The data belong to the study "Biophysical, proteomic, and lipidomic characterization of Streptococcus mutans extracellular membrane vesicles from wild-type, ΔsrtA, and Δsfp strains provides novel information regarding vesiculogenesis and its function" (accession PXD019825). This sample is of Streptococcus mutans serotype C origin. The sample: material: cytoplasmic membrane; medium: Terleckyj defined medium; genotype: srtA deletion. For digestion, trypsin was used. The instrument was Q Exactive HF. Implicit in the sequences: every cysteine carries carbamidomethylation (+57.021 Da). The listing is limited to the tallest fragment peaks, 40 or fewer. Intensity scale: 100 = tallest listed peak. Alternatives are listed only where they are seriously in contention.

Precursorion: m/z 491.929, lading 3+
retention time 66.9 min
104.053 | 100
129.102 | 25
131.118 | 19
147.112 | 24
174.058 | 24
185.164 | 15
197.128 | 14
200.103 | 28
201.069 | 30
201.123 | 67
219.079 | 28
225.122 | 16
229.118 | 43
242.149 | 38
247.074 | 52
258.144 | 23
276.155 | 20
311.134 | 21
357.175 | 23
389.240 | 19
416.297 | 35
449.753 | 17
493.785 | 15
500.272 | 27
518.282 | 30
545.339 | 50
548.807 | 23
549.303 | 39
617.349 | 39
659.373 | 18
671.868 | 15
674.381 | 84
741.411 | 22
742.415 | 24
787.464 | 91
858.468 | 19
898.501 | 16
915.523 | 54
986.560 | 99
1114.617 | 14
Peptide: MDLQAQLEELRK - secure
Mods: none
Theoretical neutral mass: 1472.7657 Da
Explained intensity: 72%
Bonds covered: 10 of 11
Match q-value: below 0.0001
Observed mass: 1472.765 Da
Peak assignments:
104.053: M immonium
986.560: y(8)
787.464: y(6)
674.381: y(5)
201.123: internal DL-CO
915.523: y(7)
247.074: b(2)
545.339: y(4)
229.118: internal DL
549.303: y(9)-NH3++
242.149: internal LQ
416.297: y(3)
219.079: a(2)
200.103: internal QA
129.102: y(1)-H2O
147.112: y(1)
357.175: internal DLQ
548.807: y(9)-H2O++
449.753: y(7)-NH3++
898.501: y(7)-NH3
493.785: y(8)++
671.868: y(11)++
1114.617: y(9)